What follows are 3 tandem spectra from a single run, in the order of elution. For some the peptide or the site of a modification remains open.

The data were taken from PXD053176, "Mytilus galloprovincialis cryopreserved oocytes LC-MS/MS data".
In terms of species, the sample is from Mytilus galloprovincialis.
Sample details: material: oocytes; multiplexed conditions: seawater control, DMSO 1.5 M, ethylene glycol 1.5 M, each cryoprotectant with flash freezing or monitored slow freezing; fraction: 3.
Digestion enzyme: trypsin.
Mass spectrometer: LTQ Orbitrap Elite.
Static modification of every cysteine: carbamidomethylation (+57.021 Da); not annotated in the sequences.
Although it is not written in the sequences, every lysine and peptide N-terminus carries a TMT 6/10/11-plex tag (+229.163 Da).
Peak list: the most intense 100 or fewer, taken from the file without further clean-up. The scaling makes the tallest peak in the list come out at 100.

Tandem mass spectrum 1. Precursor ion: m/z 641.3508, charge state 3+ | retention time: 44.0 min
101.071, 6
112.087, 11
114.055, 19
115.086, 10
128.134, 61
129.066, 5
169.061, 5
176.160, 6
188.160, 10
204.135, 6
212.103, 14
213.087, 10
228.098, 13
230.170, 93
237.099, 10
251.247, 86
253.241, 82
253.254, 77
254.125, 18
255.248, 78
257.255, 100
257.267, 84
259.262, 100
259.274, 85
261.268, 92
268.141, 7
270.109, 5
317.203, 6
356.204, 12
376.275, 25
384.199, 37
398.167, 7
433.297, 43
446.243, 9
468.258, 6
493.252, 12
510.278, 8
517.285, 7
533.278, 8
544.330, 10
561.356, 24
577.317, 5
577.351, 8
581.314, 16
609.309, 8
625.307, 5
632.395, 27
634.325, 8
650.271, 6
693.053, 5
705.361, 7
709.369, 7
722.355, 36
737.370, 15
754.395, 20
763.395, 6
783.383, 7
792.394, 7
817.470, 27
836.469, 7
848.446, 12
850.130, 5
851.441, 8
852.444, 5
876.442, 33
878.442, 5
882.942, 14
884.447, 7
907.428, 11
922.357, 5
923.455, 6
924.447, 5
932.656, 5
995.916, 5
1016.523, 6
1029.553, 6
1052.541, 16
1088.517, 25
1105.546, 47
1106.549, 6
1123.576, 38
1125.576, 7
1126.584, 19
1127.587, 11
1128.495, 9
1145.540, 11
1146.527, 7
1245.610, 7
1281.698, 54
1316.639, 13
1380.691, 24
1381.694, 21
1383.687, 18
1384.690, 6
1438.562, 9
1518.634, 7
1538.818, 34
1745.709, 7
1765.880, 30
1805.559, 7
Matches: no peptide assigned

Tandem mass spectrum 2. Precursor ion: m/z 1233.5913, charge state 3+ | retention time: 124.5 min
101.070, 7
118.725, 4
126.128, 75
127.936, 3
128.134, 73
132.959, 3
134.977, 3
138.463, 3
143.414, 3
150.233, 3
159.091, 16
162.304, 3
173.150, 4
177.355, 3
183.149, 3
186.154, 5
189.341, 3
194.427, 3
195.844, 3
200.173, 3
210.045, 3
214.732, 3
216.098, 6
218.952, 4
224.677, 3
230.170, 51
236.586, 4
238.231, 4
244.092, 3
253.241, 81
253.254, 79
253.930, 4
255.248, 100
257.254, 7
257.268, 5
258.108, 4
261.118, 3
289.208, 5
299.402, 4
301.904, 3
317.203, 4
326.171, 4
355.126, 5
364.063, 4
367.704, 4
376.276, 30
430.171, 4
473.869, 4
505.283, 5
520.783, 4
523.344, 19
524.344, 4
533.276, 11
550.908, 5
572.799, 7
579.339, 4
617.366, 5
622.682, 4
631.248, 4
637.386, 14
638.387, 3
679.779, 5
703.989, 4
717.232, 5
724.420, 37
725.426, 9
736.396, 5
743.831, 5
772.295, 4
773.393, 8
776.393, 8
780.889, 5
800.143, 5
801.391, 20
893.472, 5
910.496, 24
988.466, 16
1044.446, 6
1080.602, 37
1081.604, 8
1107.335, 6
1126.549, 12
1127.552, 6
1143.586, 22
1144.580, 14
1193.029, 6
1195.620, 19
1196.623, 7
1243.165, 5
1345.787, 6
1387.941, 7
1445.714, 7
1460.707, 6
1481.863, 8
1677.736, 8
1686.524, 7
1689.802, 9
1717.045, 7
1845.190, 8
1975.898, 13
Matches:
1. SSEERPLDQTSQEQDQSNSQN(deam)GIWSNFK (90%)
Mass error: +0.6 ppm; Explained intensity: 47%; From protein: Vitellogenin (MGAL_10B083961, A0A8B6F3S5); Protein positions: 1132-1159; Species: Mytilus galloprovincialis
Labelled peaks: imm. Q at 101.070, tag reporter at 126.128, tag reporter at 128.134, imm. W at 159.091, intact tag at 230.170, a1+ at 289.208, b1+ at 317.203, internal-PLD at 326.171, y1+ at 376.276, a3+ at 505.283, y2+ at 523.344, y2+ isotope at 524.344, b3+ at 533.276, y3+ at 637.386, y3+ isotope at 638.387, y4+ at 724.420, y4+ isotope at 725.426, b5-NH3+ at 801.391, y5-NH3+ at 893.472, y5+ at 910.496, y7+ at 1080.602, y7+ isotope at 1081.604, b8-NH3+ at 1126.549, b8-NH3+ isotope at 1127.552, b8+ at 1143.586, b8+ isotope at 1144.580, y8+ at 1195.620, y8+ isotope at 1196.623

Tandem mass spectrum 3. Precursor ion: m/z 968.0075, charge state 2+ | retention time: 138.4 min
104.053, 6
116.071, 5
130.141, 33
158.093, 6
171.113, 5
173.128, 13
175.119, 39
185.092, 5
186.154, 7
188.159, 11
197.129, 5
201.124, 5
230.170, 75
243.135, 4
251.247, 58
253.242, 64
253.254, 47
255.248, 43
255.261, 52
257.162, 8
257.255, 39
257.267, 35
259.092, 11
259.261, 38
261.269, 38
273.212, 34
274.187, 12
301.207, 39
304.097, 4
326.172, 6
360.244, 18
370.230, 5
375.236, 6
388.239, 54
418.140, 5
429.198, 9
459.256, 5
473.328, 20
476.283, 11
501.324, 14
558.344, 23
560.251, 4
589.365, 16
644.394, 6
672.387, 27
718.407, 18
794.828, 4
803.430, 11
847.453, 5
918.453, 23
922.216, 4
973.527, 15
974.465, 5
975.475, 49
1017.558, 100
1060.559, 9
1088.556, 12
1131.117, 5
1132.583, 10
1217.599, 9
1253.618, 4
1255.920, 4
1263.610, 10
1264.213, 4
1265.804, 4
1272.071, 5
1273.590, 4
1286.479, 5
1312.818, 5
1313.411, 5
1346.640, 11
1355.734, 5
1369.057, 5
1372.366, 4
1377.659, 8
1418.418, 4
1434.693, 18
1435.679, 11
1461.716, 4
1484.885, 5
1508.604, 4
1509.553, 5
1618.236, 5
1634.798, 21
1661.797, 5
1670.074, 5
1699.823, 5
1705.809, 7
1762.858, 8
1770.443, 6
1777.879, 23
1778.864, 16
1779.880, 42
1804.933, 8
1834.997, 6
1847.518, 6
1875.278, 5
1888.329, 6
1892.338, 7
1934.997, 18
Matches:
1. ASIGNMN(deam)GIEEITTVR (99%)
Mass error: +1.2 ppm; Explained intensity: 53%; From protein: VWFD domain-containing protein (MGAL_10B092382A, A0A8B6HNF8); Protein positions: 1478-1493; Species: Mytilus galloprovincialis
Labelled peaks: imm. M at 104.053, tag reporter at 130.141, y1-NH3+ at 158.093, internal-IG at 171.113, internal-SI-CO at 173.128, y1+ at 175.119, internal-SI at 201.124, intact tag at 230.170, internal-IE at 243.135, y2-NH3+ at 257.162, internal-EE at 259.092, a1+ at 273.212, y2+ at 274.187, b1+ at 301.207, internal-MN(deam)G at 304.097, a2+ at 360.244, b2-H2O+ at 370.230, y3+ at 375.236, b2+ at 388.239, internal-GNMN(deam) at 418.140, internal-GIEE at 429.198, y4-NH3+ at 459.256, a3+ at 473.328, y4+ at 476.283, b3+ at 501.324, b4+ at 558.344, y5+ at 589.365, a5+ at 644.394, b5+ at 672.387, y6+ at 718.407, b6+ at 803.430, y7+ at 847.453, b7+ at 918.453, b8+ at 975.475, y9+ at 1017.558, a9+ at 1060.559, b9+ at 1088.556, y10+ at 1132.583, b10+ at 1217.599, y11+ at 1263.610, b11+ at 1346.640, y12+ at 1377.659, y13+ at 1434.693, y15+ at 1634.798, parent+ at 1934.997